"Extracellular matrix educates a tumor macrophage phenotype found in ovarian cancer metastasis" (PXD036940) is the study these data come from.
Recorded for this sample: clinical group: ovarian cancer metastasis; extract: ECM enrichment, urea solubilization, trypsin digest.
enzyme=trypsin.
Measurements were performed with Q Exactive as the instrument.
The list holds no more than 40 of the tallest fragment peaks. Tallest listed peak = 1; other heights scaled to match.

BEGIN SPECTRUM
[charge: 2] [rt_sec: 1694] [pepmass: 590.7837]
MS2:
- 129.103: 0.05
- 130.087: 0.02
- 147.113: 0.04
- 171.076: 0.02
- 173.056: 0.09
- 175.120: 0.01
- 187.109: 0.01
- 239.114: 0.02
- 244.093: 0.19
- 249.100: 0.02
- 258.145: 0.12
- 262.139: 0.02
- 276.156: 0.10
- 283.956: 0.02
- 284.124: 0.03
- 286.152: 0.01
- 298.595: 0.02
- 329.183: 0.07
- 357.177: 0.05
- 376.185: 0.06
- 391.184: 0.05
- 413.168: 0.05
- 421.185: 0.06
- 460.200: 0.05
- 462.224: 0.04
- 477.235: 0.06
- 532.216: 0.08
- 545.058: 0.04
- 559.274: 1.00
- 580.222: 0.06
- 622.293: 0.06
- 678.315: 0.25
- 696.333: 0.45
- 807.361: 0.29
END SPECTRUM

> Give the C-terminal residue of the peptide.
K, that is, lysine.

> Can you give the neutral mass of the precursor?
In daltons, 1179.553, from (m/z − 1.00728) × 2.

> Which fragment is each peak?
559.274 (y5), 696.333 (y6), 807.361 (y7-NH3), 244.093 (b2), 258.145 (y2-H2O), 276.156 (y2), 173.056 (b1), 329.183 (a3), 622.293 (b5), 421.185 (internal HPAD), 357.177 (b3), 413.168 (internal PADE), 129.103 (y1-H2O), 391.184 (y3), 462.224 (y4), 147.113 (y1), 284.124 (internal PAD), 130.087 (y1-NH3)

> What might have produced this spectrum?
[Carbamyl]-EAIQHPADEK
Confidence in the match: 90%

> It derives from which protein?
CYFIP-related Rac1 interactor B (CYRIB, Q9NUQ9), residues 65 to 74.

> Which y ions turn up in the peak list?
y1, y2, y3, y4, y5 and y6.

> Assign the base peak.
The signal at m/z 559.274 is annotated y5: the last 5 residues (PADEK), charge 1+.

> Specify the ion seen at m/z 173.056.
The ion at m/z 173.056 is b1, corresponding to the first residue (E), charge 1+.